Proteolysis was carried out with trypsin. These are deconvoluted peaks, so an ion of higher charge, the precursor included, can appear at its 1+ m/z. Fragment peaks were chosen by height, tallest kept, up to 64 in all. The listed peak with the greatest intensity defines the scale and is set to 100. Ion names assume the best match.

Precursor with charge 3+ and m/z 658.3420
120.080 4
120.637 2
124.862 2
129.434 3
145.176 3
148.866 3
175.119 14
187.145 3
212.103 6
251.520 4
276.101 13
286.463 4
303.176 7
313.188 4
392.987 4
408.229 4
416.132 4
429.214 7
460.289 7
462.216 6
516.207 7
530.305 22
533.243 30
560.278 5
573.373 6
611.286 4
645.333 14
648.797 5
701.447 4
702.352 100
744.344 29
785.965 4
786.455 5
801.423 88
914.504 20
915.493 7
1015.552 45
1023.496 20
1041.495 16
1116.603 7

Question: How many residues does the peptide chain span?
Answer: It has 19 residues.

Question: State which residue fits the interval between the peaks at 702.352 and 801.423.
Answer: The spacing comes out at 99.071. That corresponds to valine (V), residue mass 99.068.

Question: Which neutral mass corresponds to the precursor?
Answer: Multiplying (m/z − 1.00728) by 3 gives a neutral mass of 1972.004 Da.

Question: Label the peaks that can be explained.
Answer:
175.12 → y1
212.10 → b2-64
276.10 → b2
303.18 → y3
516.21 → b5-17
530.31 → y5
533.24 → b5
645.33 → y6
702.35 → y7
744.34 → b7
801.42 → y8
914.50 → y9
1015.55 → y10
1041.50 → b10-18
1116.60 → y11

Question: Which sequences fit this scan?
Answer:
1. M[Oxidation]QSVAPNLTTLVGDQVGAR: 0.99

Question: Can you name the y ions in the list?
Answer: y1, y3, y5, y6, y7, y8, y9, y10 and y11.

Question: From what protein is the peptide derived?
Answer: Nucleolar protein 56 (LOC113494788, A0A7E5VL44, Trichoplusia ni), residues 291 to 309.